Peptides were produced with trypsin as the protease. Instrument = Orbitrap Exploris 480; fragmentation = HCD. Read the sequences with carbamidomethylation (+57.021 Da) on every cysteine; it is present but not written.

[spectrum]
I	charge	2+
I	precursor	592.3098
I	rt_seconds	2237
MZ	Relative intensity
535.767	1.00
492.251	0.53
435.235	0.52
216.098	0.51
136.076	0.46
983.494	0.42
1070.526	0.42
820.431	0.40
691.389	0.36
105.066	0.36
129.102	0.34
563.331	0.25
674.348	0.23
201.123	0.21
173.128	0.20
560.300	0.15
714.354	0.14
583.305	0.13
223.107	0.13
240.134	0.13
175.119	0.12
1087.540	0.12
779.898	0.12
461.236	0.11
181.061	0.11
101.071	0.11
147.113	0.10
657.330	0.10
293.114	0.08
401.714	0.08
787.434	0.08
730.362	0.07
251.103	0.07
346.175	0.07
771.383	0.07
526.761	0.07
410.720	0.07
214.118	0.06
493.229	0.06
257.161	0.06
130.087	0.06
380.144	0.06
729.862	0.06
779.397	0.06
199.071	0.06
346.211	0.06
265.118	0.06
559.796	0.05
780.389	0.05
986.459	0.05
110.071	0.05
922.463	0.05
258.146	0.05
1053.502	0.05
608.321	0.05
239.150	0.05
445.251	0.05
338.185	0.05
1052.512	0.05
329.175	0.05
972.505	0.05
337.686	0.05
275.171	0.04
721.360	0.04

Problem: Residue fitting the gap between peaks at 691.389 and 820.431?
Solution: Gap 129.042: glutamate (E), residue mass 129.043.

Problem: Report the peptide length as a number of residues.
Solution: 9 residues long.

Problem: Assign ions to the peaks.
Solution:
m/z 535.767: y8++
m/z 492.251: y7++
m/z 435.235: y3+
m/z 136.076: immonium Y
m/z 983.494: y7+
m/z 1070.526: y8+
m/z 820.431: y6+
m/z 691.389: y5+
m/z 563.331: y4+
m/z 201.123: b2+
m/z 173.128: a2+
m/z 583.305: precursor-H2O++
m/z 223.107: SY-CO internal
m/z 175.119: y1+
m/z 101.071: immonium Q
m/z 293.114: YE internal
m/z 401.714: y6-H2O++
m/z 251.103: SY internal
m/z 346.175: b3-H2O+
m/z 526.761: y8-H2O++
m/z 410.720: y6++
m/z 493.229: b4+
m/z 257.161: QK internal
m/z 380.144: SYE internal
m/z 265.118: YE-CO internal
m/z 1053.502: y8-NH3+
m/z 338.185: y2+
m/z 1052.512: y8-H2O+
m/z 337.686: y5-NH3++

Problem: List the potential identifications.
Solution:
1. ISYEQKPYR, probability 99%

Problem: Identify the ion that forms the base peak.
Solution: Identity of m/z 535.767: y8++ - the last 8 residues (SYEQKPYR), charge 2+.

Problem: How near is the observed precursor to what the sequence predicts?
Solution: The theoretical value, m/z 592.3089, yields a relative error of +1.5 ppm.

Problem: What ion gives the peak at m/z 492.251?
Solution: m/z 492.251 = y7++; the last 7 residues (YEQKPYR), charge 2+.